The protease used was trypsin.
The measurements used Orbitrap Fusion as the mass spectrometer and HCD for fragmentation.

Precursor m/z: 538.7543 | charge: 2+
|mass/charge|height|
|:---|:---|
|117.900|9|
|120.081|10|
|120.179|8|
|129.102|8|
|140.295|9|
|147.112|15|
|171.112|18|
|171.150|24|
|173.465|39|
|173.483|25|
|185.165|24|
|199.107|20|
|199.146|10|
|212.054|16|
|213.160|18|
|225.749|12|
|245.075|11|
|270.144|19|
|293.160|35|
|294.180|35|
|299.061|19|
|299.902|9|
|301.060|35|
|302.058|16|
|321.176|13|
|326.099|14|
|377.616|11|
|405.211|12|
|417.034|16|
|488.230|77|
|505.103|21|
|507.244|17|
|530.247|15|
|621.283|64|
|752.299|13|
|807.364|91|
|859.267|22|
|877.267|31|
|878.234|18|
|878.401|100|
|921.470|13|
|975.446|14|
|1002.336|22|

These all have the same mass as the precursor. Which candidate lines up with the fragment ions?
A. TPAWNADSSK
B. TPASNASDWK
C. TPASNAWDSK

TPAWNADSSK, labeled A. b and y ions that find a matching peak: 10 for A, 7 for B and 7 for C.

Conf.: 0.99
Marked peaks: 129.102 -> y1-H2O | 147.112 -> y1 | 171.112 -> a2 | 199.107 -> b2 | 270.144 -> b3 | 321.176 -> y3 | 488.230 -> y9^2 | 507.244 -> y5 | 530.247 -> parent-NH3^2 | 621.283 -> y6 | 807.364 -> y7 | 878.401 -> y8 | 975.446 -> y9